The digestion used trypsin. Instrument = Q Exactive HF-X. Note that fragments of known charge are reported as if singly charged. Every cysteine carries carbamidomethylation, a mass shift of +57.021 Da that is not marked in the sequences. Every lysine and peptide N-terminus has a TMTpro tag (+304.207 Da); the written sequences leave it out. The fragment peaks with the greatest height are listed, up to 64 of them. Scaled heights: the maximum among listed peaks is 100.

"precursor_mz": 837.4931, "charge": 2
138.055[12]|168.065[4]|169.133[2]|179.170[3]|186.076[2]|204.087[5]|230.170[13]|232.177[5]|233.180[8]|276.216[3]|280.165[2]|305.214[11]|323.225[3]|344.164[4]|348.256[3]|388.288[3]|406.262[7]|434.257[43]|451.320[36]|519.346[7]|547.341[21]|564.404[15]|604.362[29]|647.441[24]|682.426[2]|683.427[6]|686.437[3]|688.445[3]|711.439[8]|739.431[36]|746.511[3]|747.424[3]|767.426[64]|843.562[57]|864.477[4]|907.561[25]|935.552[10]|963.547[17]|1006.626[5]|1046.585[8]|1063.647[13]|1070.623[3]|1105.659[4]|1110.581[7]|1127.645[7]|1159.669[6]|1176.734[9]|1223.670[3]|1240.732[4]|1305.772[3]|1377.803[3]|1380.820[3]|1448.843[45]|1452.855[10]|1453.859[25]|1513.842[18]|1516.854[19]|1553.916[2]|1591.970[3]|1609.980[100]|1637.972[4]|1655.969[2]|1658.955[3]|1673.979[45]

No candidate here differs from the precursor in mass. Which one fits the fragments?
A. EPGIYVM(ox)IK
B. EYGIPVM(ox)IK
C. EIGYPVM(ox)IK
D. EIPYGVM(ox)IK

EIGYPVM(ox)IK, labeled C.

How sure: secure
Peak labels:
- 305.214: whole tag
- 344.164: internal-PVM(ox)
- 406.262: a1
- 434.257: b1
- 451.320: y1
- 519.346: a2
- 547.341: b2
- 564.404: y2
- 604.362: b3
- 647.441: y3-CH4SO
- 711.439: y3
- 739.431: a4
- 746.511: y4-CH4SO
- 767.426: b4
- 843.562: y5-CH4SO
- 864.477: b5
- 907.561: y5
- 935.552: a6
- 963.547: b6
- 1006.626: y6-CH4SO
- 1046.585: b7-CH4SO
- 1063.647: y7-CH4SO
- 1070.623: y6
- 1110.581: b7
- 1127.645: y7
- 1159.669: b8-CH4SO
- 1176.734: y8-CH4SO
- 1223.670: b8
- 1240.732: y8
- 1673.979: precursor